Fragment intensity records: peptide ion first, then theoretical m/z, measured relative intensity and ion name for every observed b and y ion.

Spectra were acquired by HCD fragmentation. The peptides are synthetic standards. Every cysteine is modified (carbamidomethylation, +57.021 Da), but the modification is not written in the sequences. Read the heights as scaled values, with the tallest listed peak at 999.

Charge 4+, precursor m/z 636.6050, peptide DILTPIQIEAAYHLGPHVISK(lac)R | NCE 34
175.1190 388 y1
229.1183 999 b2
462.2671 221 y3
483.2800 112 y8 2+
575.3511 260 y4
608.3515 237 y10 2+
668.7057 89 y17 3+
689.8831 221 y11 2+
701.0566 138 y18 3+
725.4017 158 y12 2+
734.7392 94 y19 3+
760.9202 347 y13 2+
825.4415 286 y14 2+
881.9836 301 y15 2+
908.5312 228 y7
946.0129 387 y16 2+
965.5527 650 y8
1002.5549 110 y17 2+
1078.6367 345 y9
1215.6957 148 y10

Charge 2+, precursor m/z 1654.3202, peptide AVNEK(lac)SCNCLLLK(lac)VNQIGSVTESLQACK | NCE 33
147.1128 419 y1
171.1128 335 b2
414.1983 725 b4
614.3144 999 b5
701.3464 569 b6
1093.5508 873 b18 2+
1179.5674 795 y11

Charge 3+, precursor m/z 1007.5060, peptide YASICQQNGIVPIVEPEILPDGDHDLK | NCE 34
147.1128 29 y1
235.1077 81 b2
260.1969 63 y2
322.1397 85 b3
375.2238 26 y3
435.2238 15 b4
448.7090 49 y8 2+
505.2511 14 y9 2+
512.2827 229 y4
595.2545 14 b5
627.3097 14 y5
674.8408 72 y12 2+
684.3311 255 y6
723.3130 37 b6
739.3621 9 y13 2+
799.3581 55 y7
851.3716 50 b7
893.9647 31 y16 2+
896.4108 999 y8
965.4146 36 b8
1009.4949 286 y9
1022.4360 155 b9
1122.5790 138 y10
1135.5200 139 b10
1234.5885 178 b11
1251.6216 54 y11
1331.6412 62 b12
1348.6743 593 y12
1444.7253 17 b13
1477.7169 85 y13
1576.7853 73 y14
1672.8363 7 b15
1689.8694 8 y15
1769.8890 12 b16
1786.9221 73 y16
1885.9906 7 y17

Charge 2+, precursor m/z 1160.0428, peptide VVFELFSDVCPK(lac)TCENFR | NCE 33
175.1190 529 y1
199.1441 863 b2
322.1874 168 y2
346.2125 562 b3
436.2303 364 y3
475.2551 999 b4
565.2729 201 y4
588.3392 445 b5
735.4076 196 b6
937.4666 156 b8
1497.6461 805 y11

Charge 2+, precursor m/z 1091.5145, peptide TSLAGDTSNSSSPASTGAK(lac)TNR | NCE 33
175.1190 140 y1
189.0870 66 b2
289.1619 55 y2
302.1711 124 b3
373.2082 160 b4
390.2096 136 y3
590.3256 85 y4
718.3842 191 y6
819.4319 130 y7
906.4639 209 y8
1074.5538 999 y10
1161.5858 376 y11
1248.6179 290 y12
1335.6499 200 y13
1449.6929 178 y14
1536.7249 192 y15
1637.7726 83 y16
1809.8209 118 y18

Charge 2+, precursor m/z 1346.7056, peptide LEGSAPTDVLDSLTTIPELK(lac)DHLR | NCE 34
175.1190 415 y1
243.1339 97 b2
288.2030 184 y2
425.2619 394 y3
540.2889 139 y4
853.4890 89 y6
1079.5844 999 y8
1293.7162 106 y10
1394.7638 219 y11
1594.8799 85 y13
1710.8796 156 b17

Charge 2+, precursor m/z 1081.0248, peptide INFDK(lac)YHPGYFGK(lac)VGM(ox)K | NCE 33
147.1128 337 y1
228.1343 737 b2
294.1482 206 y2
351.1697 708 y3
375.2027 195 b3
450.2381 365 y4
490.2296 258 b4
690.3457 391 b5
707.3756 147 y6
853.4091 291 b6
990.4680 866 b7
1074.5288 186 y9
1171.5817 999 y10
1307.6055 117 b10
1308.6405 304 y11
1511.6954 182 b12
1711.8115 321 b13
1810.8799 155 b14

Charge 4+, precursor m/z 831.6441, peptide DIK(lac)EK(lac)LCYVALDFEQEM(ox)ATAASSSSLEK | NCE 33
147.1128 312 y1
229.1183 307 b2
276.1554 227 y2
379.7002 57 b5 2+
389.2395 200 y3
429.2344 432 b3
436.2422 54 b6 2+
476.2715 212 y4
558.2770 371 b4
563.3035 273 y5
650.3356 499 y6
666.3239 60 b15 3+
728.3352 61 y14 2+
737.3676 836 y7
758.3931 660 b5
808.4047 999 y8
871.4771 509 b6
879.4418 989 y9
980.4895 819 y10
1032.4861 78 y26 3+
1051.5266 494 y11
1198.5620 252 y12
1223.0636 256 b19 2+
1227.0460 252 y22 2+
1294.1007 45 b21 2+
1327.6046 289 y13
1455.6632 89 y14
1468.1648 57 b25 2+

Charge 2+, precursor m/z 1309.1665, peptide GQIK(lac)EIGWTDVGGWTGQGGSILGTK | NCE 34
147.1128 107 y1
186.0873 999 b2
248.1605 132 y2
299.1714 343 b3
305.1819 352 y3
418.2660 422 y4
499.2875 175 b4
531.3501 104 y5
618.3821 154 y6
628.3301 186 b5
675.4036 140 y7
732.4250 392 y8
917.5051 377 y10
1018.5527 255 y11
1204.6321 102 y12
1261.6536 84 y13
1318.6750 248 y14
1417.7434 176 y15
1532.7704 78 y16

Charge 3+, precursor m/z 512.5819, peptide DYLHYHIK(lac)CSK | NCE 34
147.1128 999 y1
234.1448 292 y2
279.0975 617 b2
529.2405 185 b4
829.3628 182 b6
942.4468 102 b7

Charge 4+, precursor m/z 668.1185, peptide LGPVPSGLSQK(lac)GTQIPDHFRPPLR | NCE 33
171.1128 72 b2
175.1190 184 y1
268.1656 233 b3
288.2030 26 y2
367.2340 93 b4
378.8771 31 y9 3+
459.2580 25 y11 3+
461.7721 490 y7 2+
482.3085 135 y4
519.2856 29 y8 2+
551.3188 35 b6
567.8120 712 y9 2+
568.8192 129 b11 2+
608.3402 45 b7
624.3540 275 y10 2+
650.3499 26 y16 3+
688.3833 248 y11 2+
721.4243 44 b8
738.9072 231 y12 2+
762.4061 188 b21 3+
767.4178 999 y13 2+
768.4133 806 y20 3+
768.4250 806 b15 2+
867.4759 370 y14 2+
874.4649 67 b17 2+
922.5370 84 y7
931.5052 45 y15 2+
936.5149 65 b10
975.0212 169 y16 2+
1060.0740 72 y18 2+
1094.5791 38 b20 2+
1103.5900 109 y19 2+
1134.6167 40 y9
1136.6310 24 b11
1152.1163 64 y20 2+

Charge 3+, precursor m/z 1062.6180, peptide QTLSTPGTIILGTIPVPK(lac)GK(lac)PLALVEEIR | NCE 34
175.1190 108 y1
230.1135 87 b2
288.2030 124 y2
343.1976 53 b3
417.2456 81 y3
430.2296 29 b4
520.3110 45 y9 2+
531.2773 42 b5
546.2882 87 y4
645.3566 112 y5
748.9377 32 y12 2+
758.4407 103 y6
786.3992 45 b8
797.4642 709 y13 2+
829.4778 132 y7
895.5247 39 y15 2+
899.4833 160 b9
942.5618 25 y8
1012.5673 118 b10
1039.6146 999 y9
1239.7307 85 y10
1283.7206 23 b13
1296.7522 470 y11
1496.8683 56 y12
1593.9210 713 y13
1692.9895 35 y14
1790.0422 578 y15

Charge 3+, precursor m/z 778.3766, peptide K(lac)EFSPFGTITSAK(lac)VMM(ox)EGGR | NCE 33
175.1190 845 y1
232.1404 186 y2
289.1619 303 y3
330.1660 474 b2
331.1632 130 b5 2+
418.2045 322 y4
477.2344 311 b3
483.7320 181 b8 2+
564.2664 217 b4
565.2399 490 y5
661.3192 264 b5
696.2803 935 y6
769.8905 213 b13 2+
795.3488 999 y7
808.3876 275 b6
865.4091 237 b7
966.4567 384 b8
995.4648 589 y8
1066.5020 360 y9
1079.5408 276 b9
1153.5341 484 y10
1254.5817 479 y11
1338.6576 141 b12